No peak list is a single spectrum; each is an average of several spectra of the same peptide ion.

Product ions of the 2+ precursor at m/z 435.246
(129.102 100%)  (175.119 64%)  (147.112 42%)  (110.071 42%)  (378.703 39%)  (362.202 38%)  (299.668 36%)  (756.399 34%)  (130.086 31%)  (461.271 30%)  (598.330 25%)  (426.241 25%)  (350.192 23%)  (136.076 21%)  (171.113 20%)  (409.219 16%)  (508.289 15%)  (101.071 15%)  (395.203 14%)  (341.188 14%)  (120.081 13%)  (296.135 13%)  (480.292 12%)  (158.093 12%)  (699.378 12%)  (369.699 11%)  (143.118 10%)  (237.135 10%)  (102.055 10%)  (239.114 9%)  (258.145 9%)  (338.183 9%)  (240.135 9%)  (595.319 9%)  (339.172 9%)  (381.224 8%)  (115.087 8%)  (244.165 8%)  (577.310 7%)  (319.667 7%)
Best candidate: LGTHVSQK - 0.99
Modified residues: none | Monoisotopic mass: 868.4767 Da | Protein: Alanine--tRNA ligase (alaS, P00957) | Protein positions: 578-585 | Organism: Escherichia coli | Residues whose order the peaks leave open: none
Assignments: 101.071 -> imm(Q), 110.071 -> imm(H), 129.102 -> y1-H2O, 130.086 -> y1-NH3, 143.118 -> a2, 147.112 -> y1, 171.113 -> b2, 237.135 -> int(HV), 239.114 -> int(TH), 244.165 -> a3, 258.145 -> y2-NH3, 296.135 -> int(GTH), 299.668 -> y5²⁺, 338.183 -> int(THV), 341.188 -> y6-H2O²⁺, 350.192 -> y6²⁺, 362.202 -> y3, 369.699 -> y7-H2O²⁺, 378.703 -> y7²⁺, 381.224 -> a4, 395.203 -> int(GTHV), 409.219 -> b4, 426.241 -> precursor-H2O²⁺, 461.271 -> y4, 480.292 -> a5, 508.289 -> b5, 577.310 -> b6-H2O, 595.319 -> b6, 598.330 -> y5, 699.378 -> y6, 756.399 -> y7

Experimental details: Organism of origin: Escherichia coli. Fragmentation used: HCD.